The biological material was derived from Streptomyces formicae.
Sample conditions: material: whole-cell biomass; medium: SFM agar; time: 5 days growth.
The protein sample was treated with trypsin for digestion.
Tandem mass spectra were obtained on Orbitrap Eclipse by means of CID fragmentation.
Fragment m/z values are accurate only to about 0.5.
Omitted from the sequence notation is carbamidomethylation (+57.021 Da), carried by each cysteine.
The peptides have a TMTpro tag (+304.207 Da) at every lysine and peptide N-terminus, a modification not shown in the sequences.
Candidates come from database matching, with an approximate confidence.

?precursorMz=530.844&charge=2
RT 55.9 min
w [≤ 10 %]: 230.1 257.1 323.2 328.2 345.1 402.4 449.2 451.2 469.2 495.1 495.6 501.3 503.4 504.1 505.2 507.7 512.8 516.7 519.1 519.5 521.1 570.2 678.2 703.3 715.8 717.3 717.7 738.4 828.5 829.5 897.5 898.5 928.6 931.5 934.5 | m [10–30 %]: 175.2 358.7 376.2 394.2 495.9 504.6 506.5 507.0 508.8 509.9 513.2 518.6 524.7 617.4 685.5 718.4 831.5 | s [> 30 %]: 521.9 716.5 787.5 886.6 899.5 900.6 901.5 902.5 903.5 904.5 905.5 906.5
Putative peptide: AQLVAVR, strong
Mods: only the fixed ones | Molecular formula: C41[13C]7H86N12[15N]2O12 | Theoretical neutral mass: 1059.6725 Da | Bond coverage: 5 of 6 | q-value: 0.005 | Protein match: Alkaline serine exoprotease A (KY5_0516c, A0A291Q224) | Organism: Streptomyces formicae | Measured neutral mass: 1059.673 Da
Labelled peaks: 175.2 = y1, 685.5 = y6, 376.2 = b1, 617.4 = b3, 716.5 = b4, 787.5 = b5, 886.6 = b6, 328.2 = y3-NH3, 521.9 = parent-H2O 2+